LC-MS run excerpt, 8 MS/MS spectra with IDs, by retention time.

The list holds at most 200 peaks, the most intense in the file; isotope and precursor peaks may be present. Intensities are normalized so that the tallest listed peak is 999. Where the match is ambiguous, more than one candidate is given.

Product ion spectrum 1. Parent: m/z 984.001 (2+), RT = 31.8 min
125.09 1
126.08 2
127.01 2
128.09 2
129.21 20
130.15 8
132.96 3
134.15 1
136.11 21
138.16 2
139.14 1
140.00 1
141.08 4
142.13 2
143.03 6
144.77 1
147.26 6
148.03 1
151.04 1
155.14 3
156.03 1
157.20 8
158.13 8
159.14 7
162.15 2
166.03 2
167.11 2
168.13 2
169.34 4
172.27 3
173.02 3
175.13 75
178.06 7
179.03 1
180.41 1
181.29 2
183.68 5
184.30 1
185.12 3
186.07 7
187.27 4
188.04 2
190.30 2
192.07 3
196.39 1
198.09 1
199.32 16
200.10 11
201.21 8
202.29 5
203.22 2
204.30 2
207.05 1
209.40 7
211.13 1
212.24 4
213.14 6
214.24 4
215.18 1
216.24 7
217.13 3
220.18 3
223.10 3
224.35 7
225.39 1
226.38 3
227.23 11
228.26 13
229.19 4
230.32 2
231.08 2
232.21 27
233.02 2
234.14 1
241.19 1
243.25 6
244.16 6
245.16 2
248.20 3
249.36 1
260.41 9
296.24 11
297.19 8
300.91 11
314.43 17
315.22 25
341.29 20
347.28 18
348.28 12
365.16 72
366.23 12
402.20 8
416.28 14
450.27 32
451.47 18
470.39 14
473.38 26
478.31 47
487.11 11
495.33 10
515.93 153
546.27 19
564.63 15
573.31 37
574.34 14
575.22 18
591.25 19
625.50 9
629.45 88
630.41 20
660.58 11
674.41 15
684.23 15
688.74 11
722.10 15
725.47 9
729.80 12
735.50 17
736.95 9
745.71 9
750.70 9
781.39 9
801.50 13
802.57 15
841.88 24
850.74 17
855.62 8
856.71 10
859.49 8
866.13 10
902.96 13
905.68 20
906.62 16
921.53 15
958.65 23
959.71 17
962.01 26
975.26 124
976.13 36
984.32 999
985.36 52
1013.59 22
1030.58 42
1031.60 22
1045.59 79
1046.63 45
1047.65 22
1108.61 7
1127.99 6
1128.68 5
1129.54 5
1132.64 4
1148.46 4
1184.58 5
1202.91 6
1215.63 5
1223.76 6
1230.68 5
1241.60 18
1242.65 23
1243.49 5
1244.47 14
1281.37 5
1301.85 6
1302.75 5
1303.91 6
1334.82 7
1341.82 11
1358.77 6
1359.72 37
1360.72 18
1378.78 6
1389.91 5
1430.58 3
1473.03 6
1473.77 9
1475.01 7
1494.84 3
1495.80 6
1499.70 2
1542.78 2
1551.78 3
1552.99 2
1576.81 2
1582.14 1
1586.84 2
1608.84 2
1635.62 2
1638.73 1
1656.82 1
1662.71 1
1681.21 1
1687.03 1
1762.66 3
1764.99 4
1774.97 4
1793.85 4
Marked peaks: 175.13 (y1 +R); 416.28 (y3 +KL); 473.38 (y4 +G); 629.45 (y5 +R); 801.50 (y7 +GD); 1030.58 (y10 +GAT); 515.93 (y10^2); 902.96 (y18^2); 365.16 (b3 +YSN); 478.31 (b4 +L); 591.25 (b5 +I); 735.50 (b7 +GS); 1494.84 (b15); 1551.78 (b16 +G); 157.20 (y1-18); 1013.59 (y10-17); 1128.68 (y11-17); 1215.63 (y12-17); 1358.77 (y14-18); 1359.72 (y14-17); 347.28 (b3-18); 573.31 (b5-18); 1148.46 (b12-18); 1774.97 (b18-18); 450.27 (a4); 975.26 (precursor-18^2); 366.23 (b3 iso1); 1031.60 (y10 iso1); 1360.72 (y14-17 iso1)
Rank 1: YSNLIGSSDGATGDRGKLR, secure, 99%
PTMs: none; Chemical formula: C81H135N27O30

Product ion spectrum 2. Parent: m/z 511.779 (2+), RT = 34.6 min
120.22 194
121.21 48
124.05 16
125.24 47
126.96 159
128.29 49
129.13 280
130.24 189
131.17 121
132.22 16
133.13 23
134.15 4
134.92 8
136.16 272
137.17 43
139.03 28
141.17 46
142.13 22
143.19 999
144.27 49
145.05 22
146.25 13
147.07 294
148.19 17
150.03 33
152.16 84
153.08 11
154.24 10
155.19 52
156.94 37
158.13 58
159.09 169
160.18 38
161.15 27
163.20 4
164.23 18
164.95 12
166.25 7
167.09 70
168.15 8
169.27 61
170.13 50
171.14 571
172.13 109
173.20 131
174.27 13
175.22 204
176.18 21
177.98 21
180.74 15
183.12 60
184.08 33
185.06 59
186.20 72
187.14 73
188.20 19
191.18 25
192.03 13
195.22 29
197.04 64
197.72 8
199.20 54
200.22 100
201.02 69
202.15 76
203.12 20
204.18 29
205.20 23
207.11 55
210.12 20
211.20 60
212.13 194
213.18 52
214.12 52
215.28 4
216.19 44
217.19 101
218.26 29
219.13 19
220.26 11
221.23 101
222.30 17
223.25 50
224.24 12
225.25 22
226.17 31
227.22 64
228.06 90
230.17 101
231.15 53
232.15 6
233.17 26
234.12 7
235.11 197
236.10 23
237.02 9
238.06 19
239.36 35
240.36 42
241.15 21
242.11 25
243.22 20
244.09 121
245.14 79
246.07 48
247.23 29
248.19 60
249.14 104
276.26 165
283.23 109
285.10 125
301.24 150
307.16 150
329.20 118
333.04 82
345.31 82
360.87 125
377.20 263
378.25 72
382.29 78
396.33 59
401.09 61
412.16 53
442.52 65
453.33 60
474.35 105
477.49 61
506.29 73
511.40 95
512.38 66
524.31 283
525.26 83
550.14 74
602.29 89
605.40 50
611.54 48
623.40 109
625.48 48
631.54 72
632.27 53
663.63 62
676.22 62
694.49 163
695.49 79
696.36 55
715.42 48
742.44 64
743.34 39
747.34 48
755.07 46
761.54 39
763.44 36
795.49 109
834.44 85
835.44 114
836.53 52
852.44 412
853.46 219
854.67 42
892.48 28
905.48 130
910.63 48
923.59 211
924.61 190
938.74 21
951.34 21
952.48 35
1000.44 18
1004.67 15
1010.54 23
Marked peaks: 147.07 (y1 +K); 276.26 (y2 +E); 623.40 (y5 +TFV); 694.49 (y6 +A); 795.49 (y7 +T); 852.44 (y8 +G); 923.59 (y9 +A); 171.14 (b2 +VA); 228.06 (b3 +G); 329.20 (b4 +T); 129.13 (y1-18); 605.40 (y5-18); 834.44 (y8-18); 835.44 (y8-17); 905.48 (y9-18); 210.12 (b3-18); 382.29 (b5-18); 143.19 (a2); 200.22 (a3); 301.24 (a4); 120.22 (immonium F); 695.49 (y6 iso1); 836.53 (y8-17 iso1); 853.46 (y8 iso1)
Rank 1: VAGTATFVEK, secure, 99%
PTMs: none; Chemical formula: C46H75N11O15

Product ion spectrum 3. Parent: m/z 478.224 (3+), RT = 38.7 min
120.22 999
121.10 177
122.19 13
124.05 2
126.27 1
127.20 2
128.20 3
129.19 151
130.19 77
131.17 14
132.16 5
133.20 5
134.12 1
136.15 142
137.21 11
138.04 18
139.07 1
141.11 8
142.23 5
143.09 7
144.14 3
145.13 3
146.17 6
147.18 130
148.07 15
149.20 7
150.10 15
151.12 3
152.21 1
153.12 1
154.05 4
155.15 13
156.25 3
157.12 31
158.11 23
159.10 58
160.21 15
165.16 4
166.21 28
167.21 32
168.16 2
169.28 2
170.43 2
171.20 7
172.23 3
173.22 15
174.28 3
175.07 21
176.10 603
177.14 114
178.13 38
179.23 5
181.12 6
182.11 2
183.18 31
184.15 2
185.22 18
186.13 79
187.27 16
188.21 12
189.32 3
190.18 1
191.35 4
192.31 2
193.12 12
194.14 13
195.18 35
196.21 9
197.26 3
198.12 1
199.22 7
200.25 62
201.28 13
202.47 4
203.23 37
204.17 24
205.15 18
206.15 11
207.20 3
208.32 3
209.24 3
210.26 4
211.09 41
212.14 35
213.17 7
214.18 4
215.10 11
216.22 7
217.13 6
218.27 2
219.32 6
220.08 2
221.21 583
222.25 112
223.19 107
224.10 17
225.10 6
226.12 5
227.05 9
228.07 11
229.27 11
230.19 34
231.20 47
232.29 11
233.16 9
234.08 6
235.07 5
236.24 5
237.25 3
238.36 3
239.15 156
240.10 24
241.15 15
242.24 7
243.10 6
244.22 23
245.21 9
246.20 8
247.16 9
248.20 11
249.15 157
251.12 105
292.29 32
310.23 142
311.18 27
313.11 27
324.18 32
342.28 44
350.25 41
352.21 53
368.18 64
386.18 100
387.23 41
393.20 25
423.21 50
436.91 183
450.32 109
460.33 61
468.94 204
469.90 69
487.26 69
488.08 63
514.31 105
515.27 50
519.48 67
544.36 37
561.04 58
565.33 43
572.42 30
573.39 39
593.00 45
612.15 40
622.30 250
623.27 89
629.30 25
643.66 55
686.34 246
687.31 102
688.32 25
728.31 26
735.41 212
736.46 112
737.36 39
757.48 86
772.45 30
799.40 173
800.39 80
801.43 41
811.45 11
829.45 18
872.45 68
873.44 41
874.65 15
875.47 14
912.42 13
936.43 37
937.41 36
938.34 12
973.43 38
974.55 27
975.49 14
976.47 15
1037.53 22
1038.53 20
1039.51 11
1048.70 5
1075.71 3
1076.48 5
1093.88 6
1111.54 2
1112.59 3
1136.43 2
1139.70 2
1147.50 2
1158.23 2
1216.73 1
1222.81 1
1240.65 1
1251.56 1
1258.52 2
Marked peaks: 147.18 (y1 +K); 310.23 (y2 +Y); 514.31 (y4 +GM[Oxidation]); 629.30 (y5 +D); 686.34 (y6 +G); 799.40 (y7 +L); 936.43 (y8 +H); 468.94 (y8^2); 1037.53 (y9 +T); 519.48 (y9^2); 593.00 (y10^2 +F); 249.15 (b2 +FT); 129.19 (y1-18); 231.20 (b2-18); 221.21 (a2); 368.18 (a3); 120.22 (immonium F); 136.15 (immonium Y); 687.31 (y6 iso1); 800.39 (y7 iso1)
Rank 1: FTFTHLGDGM[Oxidation]YK, secure, 99%
PTMs: oxidation on M10; Chemical formula: C66H93N15O19S

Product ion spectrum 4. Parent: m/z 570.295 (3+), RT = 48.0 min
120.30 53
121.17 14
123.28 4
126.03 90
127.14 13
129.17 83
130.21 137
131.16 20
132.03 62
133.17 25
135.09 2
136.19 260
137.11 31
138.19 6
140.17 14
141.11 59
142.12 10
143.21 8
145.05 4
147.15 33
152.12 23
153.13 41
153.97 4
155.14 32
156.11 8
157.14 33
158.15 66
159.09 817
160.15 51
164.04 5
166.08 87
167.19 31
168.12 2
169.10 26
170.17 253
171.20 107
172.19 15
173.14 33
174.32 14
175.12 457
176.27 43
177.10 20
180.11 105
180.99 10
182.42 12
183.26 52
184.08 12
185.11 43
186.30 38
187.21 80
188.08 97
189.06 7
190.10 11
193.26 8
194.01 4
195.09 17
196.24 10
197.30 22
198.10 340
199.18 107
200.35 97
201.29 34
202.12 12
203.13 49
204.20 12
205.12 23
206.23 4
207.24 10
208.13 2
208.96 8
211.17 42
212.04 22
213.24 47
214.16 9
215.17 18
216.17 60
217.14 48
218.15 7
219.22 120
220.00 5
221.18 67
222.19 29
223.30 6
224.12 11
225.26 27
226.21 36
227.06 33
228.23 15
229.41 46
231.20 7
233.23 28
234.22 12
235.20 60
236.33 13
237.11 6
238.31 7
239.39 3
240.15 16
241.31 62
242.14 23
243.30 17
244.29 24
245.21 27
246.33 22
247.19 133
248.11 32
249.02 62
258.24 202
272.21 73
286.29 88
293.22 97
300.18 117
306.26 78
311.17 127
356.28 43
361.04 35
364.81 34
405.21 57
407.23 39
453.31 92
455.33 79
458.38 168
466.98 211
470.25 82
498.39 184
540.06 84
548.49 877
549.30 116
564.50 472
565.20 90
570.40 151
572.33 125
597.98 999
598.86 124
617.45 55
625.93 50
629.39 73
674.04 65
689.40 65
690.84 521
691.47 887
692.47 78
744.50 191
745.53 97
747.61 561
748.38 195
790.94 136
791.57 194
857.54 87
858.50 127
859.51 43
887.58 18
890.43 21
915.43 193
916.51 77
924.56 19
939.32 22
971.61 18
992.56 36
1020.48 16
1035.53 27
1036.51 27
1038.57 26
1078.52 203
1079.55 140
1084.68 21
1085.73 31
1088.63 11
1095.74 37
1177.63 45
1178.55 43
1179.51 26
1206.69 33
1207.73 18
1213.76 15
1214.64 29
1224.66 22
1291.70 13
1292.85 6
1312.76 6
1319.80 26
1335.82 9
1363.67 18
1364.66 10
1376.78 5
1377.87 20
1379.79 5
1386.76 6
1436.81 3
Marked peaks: 175.12 (y1 +R); 458.38 (y3 +PW); 572.33 (y4 +N); 466.98 (y7^2 +GFR); 548.49 (y8^2 +Y); 597.98 (y9^2 +V); 690.84 (y10^2 +W); 747.61 (y11^2 +I); 790.94 (y12^2 +S); 216.17 (b2 +QS); 258.24 (b4^2 +IW); 157.14 (y1-18); 915.43 (y7-17); 1078.52 (y8-17); 198.10 (b2-18); 311.17 (b3-18); 188.08 (a2); 564.50 (precursor-18^3); 136.19 (immonium Y); 159.09 (immonium W); 916.51 (y7-17 iso1); 1079.55 (y8-17 iso1)
Rank 1: QSIWVYGFRNPWR, secure, 99%
PTMs: none; Chemical formula: C82H113N23O18

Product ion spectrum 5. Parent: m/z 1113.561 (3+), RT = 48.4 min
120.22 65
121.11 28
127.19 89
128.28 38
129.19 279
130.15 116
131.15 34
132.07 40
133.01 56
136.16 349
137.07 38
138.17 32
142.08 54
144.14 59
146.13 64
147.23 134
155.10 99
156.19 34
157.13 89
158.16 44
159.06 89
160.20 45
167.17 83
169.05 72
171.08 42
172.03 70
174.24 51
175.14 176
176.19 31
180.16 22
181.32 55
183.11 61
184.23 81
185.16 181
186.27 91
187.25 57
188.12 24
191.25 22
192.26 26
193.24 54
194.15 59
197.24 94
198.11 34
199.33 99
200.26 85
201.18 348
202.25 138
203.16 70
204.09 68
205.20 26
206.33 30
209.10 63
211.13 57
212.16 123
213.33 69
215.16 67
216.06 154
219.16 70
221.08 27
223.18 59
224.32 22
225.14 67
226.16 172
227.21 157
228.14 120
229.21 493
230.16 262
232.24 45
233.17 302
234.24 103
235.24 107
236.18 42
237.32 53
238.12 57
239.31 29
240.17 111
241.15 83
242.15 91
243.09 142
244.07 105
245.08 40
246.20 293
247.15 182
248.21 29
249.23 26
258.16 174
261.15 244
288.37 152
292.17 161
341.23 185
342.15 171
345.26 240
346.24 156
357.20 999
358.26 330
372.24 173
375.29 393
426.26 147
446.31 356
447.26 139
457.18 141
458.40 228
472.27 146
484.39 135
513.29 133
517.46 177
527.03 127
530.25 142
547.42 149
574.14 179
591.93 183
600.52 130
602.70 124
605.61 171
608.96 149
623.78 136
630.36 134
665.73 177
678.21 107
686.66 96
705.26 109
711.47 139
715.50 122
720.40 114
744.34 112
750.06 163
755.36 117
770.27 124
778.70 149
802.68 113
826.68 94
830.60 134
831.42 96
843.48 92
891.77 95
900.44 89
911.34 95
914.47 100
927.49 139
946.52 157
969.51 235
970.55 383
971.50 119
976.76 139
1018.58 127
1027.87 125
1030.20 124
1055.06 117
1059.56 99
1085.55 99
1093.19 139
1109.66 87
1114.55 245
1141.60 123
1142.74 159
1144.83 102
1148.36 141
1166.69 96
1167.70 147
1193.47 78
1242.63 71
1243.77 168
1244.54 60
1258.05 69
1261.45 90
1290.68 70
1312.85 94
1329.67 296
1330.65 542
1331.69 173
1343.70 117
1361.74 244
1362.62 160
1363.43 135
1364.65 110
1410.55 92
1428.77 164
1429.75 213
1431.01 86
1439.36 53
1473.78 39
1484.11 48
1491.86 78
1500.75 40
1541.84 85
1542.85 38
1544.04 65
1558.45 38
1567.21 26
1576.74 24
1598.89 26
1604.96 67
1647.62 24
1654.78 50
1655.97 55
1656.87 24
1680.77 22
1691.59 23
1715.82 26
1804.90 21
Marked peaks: 175.14 (y1 +R); 246.20 (y2 +A); 345.26 (y3 +V); 458.40 (y4 +I); 375.29 (y6^2 +YK); 969.51 (y8 +GY); 1141.60 (y10 +GD); 1242.63 (y11 +T); 1329.67 (y12 +S); 1428.77 (y13 +V); 1541.84 (y14 +L); 1361.74 (y24^2); 1410.55 (y25^2 +P); 1491.86 (y26^2 +Y); 229.21 (b2 +VE); 357.20 (b3 +Q); 157.13 (y1-18); 211.13 (b2-18); 201.18 (a2); 120.22 (immonium F); 136.16 (immonium Y); 358.26 (b3 iso1); 1542.85 (y14 iso1)
Rank 1: VEQYPYNATTNQQFILVSTGDGYYKIVAR, secure, 99%
PTMs: none; Chemical formula: C152H228N38O47

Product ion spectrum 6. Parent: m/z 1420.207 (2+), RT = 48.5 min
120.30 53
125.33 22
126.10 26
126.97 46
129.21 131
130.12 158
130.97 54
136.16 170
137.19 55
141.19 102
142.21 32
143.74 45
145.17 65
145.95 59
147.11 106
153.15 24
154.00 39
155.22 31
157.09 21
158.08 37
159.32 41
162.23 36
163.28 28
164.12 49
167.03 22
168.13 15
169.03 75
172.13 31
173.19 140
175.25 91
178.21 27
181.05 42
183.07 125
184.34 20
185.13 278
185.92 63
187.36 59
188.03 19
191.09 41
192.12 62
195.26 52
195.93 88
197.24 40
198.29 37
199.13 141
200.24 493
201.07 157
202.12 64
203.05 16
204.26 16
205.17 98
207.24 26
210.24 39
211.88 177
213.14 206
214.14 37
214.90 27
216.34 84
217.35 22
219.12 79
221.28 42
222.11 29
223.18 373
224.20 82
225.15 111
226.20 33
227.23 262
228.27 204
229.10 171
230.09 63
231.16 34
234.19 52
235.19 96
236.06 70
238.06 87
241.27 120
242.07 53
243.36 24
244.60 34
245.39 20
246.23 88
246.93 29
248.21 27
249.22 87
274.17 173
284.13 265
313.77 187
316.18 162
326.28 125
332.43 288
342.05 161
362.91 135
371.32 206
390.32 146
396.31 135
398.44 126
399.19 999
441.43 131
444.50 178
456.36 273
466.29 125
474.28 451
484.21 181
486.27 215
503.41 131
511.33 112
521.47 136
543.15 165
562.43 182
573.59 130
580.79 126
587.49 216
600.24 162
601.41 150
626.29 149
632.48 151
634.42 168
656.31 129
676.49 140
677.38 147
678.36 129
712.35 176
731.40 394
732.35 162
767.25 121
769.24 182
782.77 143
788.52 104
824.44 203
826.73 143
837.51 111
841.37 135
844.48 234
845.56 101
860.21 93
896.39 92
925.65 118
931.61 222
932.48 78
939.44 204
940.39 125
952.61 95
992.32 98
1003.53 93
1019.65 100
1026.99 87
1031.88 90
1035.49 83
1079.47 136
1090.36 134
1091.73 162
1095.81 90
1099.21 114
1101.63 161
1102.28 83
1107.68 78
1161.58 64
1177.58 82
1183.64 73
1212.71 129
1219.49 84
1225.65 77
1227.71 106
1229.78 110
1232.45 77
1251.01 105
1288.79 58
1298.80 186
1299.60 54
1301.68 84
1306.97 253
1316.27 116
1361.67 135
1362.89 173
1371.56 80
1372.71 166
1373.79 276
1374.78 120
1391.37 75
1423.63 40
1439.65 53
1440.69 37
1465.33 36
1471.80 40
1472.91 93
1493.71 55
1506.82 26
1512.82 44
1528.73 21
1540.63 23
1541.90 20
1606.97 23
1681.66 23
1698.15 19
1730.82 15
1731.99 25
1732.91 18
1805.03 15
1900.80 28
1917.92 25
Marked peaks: 175.25 (y1 +R); 474.28 (y4 +PTT); 587.49 (y5 +L); 731.40 (y7 +GS); 844.48 (y8 +I); 931.61 (y9 +S); 1101.63 (y11 +GL); 1229.78 (y12 +Q); 1373.79 (y14 +GS); 1472.91 (y15 +V); 837.51 (y17^2 +SN); 1107.68 (y23^2); 511.33 (b5); 626.29 (b6 +D); 939.44 (b9 +PES); 157.09 (y1-18); 158.08 (y1-17); 1212.71 (y12-17); 210.24 (b2-18); 200.24 (a2); 824.44 (a8); 1225.65 (a13); 732.35 (y7 iso1); 845.56 (y8 iso1); 932.48 (y9 iso1); 940.39 (b9 iso1); 1374.78 (y14 iso1)
Rank 1: NLPDADPESGLGSNVGSQGLSIGSLPTTR, secure, 99%
PTMs: none; Chemical formula: C118H195N35O46

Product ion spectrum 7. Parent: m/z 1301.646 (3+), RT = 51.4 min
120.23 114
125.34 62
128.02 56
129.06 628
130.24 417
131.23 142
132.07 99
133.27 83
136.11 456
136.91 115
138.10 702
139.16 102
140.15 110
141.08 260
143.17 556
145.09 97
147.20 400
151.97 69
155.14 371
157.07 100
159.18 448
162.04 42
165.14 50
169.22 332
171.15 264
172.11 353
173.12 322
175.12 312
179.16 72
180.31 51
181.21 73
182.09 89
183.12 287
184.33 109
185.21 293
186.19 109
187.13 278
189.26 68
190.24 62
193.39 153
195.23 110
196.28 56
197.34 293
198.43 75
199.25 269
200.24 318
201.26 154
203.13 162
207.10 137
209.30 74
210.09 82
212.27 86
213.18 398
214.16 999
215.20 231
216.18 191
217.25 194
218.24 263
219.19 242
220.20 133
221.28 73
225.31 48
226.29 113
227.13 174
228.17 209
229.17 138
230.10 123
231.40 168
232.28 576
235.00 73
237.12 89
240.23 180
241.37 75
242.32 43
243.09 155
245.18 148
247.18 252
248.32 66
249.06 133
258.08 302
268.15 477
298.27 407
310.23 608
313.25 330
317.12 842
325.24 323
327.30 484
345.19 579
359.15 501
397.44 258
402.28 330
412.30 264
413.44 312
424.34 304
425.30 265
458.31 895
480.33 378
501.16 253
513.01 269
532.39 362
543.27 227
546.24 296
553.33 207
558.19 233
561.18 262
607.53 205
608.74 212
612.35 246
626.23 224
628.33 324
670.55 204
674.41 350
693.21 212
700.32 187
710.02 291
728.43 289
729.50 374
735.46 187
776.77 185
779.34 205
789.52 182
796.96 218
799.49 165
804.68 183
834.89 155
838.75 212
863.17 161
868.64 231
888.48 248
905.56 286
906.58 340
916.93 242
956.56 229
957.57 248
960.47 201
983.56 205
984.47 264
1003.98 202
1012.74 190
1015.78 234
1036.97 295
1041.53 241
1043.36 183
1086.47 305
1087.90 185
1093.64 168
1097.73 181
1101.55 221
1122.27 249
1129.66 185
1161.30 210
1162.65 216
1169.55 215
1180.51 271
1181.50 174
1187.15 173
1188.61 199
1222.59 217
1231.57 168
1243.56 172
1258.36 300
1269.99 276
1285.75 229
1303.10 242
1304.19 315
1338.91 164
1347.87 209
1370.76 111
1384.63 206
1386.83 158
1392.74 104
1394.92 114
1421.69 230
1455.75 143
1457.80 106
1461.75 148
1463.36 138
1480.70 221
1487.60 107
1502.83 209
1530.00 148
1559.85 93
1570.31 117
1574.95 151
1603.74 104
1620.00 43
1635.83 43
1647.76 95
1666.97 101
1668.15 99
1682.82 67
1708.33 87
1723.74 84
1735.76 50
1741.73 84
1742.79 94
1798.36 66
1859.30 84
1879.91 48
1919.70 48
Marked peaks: 147.20 (y1 +K); 310.23 (y2 +Y); 700.32 (y5 +YNI); 1384.63 (y11); 1455.75 (y12 +A); 728.43 (y12^2); 799.49 (y14^2 +AA); 1666.97 (y28^2); 175.12 (b2 +SS); 232.28 (b3 +G); 345.19 (b4 +I); 458.31 (b5 +I); 960.47 (b9); 129.06 (y1-18); 157.07 (b2-18); 214.16 (b3-18); 136.11 (immonium Y); 159.18 (immonium W)
Rank 1: SSGIILPEYRLPTEAEWEYAAAADVGQREYNIYK, probable, 90%
PTMs: none; Chemical formula: C177H264N44O56

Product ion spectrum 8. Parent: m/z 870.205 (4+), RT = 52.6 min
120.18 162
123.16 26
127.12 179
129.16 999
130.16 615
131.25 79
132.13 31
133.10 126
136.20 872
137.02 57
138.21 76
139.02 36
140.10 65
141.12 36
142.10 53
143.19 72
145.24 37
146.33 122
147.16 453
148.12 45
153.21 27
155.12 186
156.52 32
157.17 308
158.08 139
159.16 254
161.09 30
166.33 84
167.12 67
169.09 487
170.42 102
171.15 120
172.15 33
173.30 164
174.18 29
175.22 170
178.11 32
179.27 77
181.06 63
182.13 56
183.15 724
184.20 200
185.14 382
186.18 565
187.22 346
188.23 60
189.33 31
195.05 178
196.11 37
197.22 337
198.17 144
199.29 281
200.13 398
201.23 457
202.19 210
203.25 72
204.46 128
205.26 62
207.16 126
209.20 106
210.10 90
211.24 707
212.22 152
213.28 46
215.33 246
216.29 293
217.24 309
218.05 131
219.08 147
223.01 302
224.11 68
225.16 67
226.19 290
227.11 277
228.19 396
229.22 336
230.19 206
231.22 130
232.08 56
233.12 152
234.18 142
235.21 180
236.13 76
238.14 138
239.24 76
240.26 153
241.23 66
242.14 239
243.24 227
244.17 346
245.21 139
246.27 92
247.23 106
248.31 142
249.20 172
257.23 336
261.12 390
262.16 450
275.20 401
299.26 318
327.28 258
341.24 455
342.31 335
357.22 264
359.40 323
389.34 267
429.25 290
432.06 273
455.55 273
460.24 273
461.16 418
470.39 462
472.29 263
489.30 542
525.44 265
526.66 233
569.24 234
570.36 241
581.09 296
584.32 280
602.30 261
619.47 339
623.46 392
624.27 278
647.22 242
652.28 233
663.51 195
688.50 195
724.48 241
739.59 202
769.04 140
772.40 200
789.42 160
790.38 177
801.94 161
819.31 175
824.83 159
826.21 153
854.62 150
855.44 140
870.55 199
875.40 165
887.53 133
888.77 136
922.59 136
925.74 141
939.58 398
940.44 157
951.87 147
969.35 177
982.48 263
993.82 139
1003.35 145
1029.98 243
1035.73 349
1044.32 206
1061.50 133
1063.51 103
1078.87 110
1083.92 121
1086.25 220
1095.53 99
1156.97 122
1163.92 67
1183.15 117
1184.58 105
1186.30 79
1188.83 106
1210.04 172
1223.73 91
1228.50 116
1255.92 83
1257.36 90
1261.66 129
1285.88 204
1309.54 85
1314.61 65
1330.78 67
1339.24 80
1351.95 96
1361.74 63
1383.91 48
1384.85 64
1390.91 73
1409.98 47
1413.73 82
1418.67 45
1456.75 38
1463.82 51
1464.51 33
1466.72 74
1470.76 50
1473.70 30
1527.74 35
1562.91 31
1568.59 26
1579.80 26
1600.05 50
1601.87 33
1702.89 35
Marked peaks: 147.16 (y1 +K); 262.16 (y2 +D); 489.30 (y4 +NL); 602.30 (y5 +I); 1285.88 (y11); 1470.76 (y13 +GK); 993.82 (y18^2); 1156.97 (y22^2); 275.20 (b2 +HH); 138.21 (b2^2); 460.24 (b4 +NA); 623.46 (b5 +Y); 939.58 (b8 +TTN); 470.39 (b8^2); 619.47 (b11^2 +LNA); 826.21 (b16^2); 129.16 (y1-18); 357.22 (y3-18); 247.23 (a2); 724.48 (b6 or y20^3); 136.20 (immonium Y); 940.44 (b8 iso1)
Rank 1: HHNAYTTNLNAAIAGTDLEGKTIENILINLDK, probable, 90%
PTMs: none; Chemical formula: C151H245N43O51

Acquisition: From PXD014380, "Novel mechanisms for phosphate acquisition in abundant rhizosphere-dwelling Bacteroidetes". In terms of species, the sample is from Flavobacterium sp. 316. Recorded for this sample: strain: DSM2064 (UW101); treatment: phosphate replete; dose: 1.4 mM KH2PO4; medium: Minimal A medium with glucose. The proteins were cleaved with trypsin. Source instrument: Orbitrap Fusion ETD. Fragment masses are of low resolution, good to about 0.5 m/z.